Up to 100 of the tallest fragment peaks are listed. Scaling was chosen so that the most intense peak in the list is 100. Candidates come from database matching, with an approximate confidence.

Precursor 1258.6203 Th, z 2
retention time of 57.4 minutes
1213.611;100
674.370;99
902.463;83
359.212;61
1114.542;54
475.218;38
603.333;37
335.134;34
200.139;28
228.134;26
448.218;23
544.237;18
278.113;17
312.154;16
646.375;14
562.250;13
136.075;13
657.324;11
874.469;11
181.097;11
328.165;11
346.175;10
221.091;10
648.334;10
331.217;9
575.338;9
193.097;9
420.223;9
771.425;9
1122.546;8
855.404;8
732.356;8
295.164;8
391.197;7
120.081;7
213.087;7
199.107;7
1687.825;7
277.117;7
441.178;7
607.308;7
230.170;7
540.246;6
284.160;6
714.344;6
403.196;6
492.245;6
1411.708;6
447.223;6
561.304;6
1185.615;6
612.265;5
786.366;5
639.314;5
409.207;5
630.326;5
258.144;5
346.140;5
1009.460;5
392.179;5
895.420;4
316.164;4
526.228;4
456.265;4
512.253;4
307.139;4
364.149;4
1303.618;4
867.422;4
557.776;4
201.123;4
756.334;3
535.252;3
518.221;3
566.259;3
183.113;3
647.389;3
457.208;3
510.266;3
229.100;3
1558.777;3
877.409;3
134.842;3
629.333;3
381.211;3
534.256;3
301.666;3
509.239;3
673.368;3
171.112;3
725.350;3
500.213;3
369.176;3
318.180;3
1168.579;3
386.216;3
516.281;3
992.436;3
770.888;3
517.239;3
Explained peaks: 120.08 -> immonium F; 136.08 -> immonium Y; 171.11 -> internal LG; 181.10 -> internal PT-18; 183.11 -> internal SL-18; 193.10 -> internal GY-28; 199.11 -> internal PT; 200.14 -> internal NL-28; 201.12 -> internal SL; 213.09 -> internal PD; 221.09 -> internal GY; 228.13 -> internal NL; 229.10 -> internal PM; 230.17 -> whole tag; 258.14 -> internal SLG; 277.12 -> internal FE; 278.11 -> internal YN; 295.16 -> y2; 312.15 -> internal PDV; 316.16 -> internal PFA; 328.17 -> internal PTF-18; 331.22 -> a1; 335.13 -> internal GYN; 346.14 -> internal FES-18; 346.18 -> internal PTF; 359.21 -> b1; 364.15 -> internal FES; 391.20 -> y3-18; 392.18 -> y3-17; 409.21 -> y3; 441.18 -> internal PMPD; 448.22 -> internal LGYN; 456.27 -> b2; 475.22 -> internal PTFE; 540.25 -> internal PMPDV; 562.25 -> internal PTFES; 575.34 -> a3; 603.33 -> b3; 612.27 -> y5-17; 646.38 -> a4; 657.32 -> internal PDVPTF; 674.37 -> b4; 725.35 -> y6-17; 771.43 -> b5; 874.47 -> a6; 902.46 -> b6; 1114.54 -> b8; 1185.62 -> a9; 1213.61 -> b9; 1303.62 -> y11; 1411.71 -> b11; 1558.78 -> b12; 1687.83 -> b13
Putative peptide: (tmt)-EPFAPMPDVPTFESLGYNLY
Est. probability: 0.99
Alternatives: none
Theoretical neutral mass: 2515.2184 Da
Matched intensity: 80%
Bond coverage: 13 of 19
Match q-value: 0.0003
Taxon: Oceanidesulfovibrio marinus
Termini: one end was not made by the enzyme
Stretches of unproven order: P7-D8, P10-T11, S14-Y17, L19-Y20

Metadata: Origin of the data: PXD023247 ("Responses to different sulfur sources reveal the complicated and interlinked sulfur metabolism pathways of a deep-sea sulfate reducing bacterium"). The sample originates from Oceanidesulfovibrio marinus. Recorded for this sample: run type: fraction series; strain: CS1; material: cells. enzyme=trypsin. Instrument and fragmentation method: Q Exactive Plus, HCD.